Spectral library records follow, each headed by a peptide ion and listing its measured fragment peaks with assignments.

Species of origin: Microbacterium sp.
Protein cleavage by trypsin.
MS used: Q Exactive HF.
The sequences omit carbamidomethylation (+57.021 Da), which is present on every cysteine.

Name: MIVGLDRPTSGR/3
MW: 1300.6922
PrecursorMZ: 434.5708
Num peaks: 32
102.056 11
104.053 319 imm. M
110.072 76
112.087 57 imm. R-NH3
115.087 14
120.081 129
129.102 14 int VG-CO
140.038 12
143.118 66
157.097 24 int VG
158.093 40 y1-NH3
171.150 13
172.116 427
175.119 92 y1
185.165 52 int IV-CO
213.161 13 int IV
217.137 999 a2
232.142 13 y2
233.165 20
245.132 163 b2
270.181 13 int IVG
337.190 22 y6 2+
442.246 12
479.756 45 y9 2+
517.272 99 y5
529.291 103 y10 2+
541.307 15
585.833 15 y11 2+
589.334 17
704.355 23
771.376 47 y7-NH3
941.479 66 y9-NH3
Probability: 99%